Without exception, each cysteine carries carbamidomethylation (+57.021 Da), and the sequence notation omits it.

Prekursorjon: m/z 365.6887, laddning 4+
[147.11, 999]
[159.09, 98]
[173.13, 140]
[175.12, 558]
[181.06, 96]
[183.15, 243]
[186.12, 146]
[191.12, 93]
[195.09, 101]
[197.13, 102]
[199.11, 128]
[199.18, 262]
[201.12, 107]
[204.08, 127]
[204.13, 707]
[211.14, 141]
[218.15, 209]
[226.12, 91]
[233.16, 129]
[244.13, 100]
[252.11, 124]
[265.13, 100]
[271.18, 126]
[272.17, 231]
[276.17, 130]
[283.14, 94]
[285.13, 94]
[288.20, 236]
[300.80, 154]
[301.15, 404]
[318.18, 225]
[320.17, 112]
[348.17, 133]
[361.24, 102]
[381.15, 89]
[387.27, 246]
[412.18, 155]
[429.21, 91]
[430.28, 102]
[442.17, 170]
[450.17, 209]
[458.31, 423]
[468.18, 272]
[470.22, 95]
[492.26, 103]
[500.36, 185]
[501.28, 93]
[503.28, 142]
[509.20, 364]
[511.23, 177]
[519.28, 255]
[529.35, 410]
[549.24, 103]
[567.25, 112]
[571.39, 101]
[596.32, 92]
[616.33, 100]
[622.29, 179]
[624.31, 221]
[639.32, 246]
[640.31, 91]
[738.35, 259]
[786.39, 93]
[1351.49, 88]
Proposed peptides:
1. FKPEHFLNENGK, near certain
Error: +0.1 ppm
Intensity explained: 32%
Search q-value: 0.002
Protein's organism: Rattus norvegicus
Stretches of unproven order: F1-K2, P3-H5, L7-E9
Peak assignments:
147.11	y1
186.12	y2-H2O
204.13	y2
276.17	b2
301.15	y3-NH3
318.18	y3
320.17	b5²⁺
429.21	y4-H2O
492.26	KPEH internal
511.23	PEHF internal
624.31	PEHFL internal
639.32	b5
738.35	PEHFLN internal
786.39	b6
Looks chimeric with: HGGESVAAVLR, charge 3, m/z 365.87; its peaks: y1 175.12, b3 252.11, y2 288.20, b4 381.15, y3 387.27, y4 458.31, b5 468.18, y5 529.35, b6 567.25

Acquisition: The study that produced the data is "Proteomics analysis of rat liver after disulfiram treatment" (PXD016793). organism=Rattus norvegicus. The study asks how long-term dietary disulfiram changes the liver proteome in relation to its anti-obesity effects. Male Sprague-Dawley rats were fed standard diet alone or supplemented with a low or high dose of disulfiram for 12 weeks (8 per group). Livers were analysed by label-free proteomics. Recorded for this sample: strain: Sprague-Dawley; material: liver; treatment: none (standard diet alone); dose: 0 mg/kg body weight; medium: standard diet; time: 12 weeks. enzyme=trypsin. Precursors were fragmented using HCD; instrument: Q Exactive.